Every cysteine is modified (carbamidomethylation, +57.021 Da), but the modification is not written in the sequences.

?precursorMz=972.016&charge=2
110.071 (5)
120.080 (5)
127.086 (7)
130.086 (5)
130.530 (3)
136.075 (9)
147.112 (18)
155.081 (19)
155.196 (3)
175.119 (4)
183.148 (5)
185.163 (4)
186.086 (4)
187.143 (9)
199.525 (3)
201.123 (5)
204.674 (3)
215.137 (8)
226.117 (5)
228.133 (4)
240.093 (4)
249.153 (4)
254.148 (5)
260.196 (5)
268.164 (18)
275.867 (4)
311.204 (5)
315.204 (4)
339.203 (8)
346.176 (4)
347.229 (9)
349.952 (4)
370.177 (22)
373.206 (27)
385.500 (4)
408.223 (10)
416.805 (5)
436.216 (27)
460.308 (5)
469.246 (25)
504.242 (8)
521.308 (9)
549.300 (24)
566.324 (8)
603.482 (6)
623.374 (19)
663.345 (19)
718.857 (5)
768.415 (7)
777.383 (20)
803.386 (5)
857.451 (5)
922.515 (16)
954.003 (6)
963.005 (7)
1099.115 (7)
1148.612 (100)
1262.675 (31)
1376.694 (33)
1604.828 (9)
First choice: GPLANLNNPEGLEYLSIK via the M+1 peak [90%]
Mods: none; Calculated monoisotopic mass: 1941.0207 Da; Intensity explained: 64%; Backbone bonds with an ion: 12 of 17; Neutral mass: 1942.017 Da (M+1 peak); Residues the ladder does not order: G1-P2, N5-L6, P9-E10, G11-E13
What each peak is:
127.086 a2
130.086 y1-NH3
136.075 Imm-Y
147.112 y1
155.081 b2
186.086 int(AN)
201.123 int(LS)
228.133 int(NL)
260.196 y2
268.164 b3
311.204 a4
339.203 b4
347.229 y3
436.216 b5-NH3
460.308 y4
549.300 b6-NH3
566.324 b6
623.374 y5
663.345 b7-NH3
777.383 b8-NH3
922.515 y8
963.005 prec-NH3++
1148.612 y10
1262.675 y11
1376.694 y12

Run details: Source species: Homo sapiens. These are HCD spectra.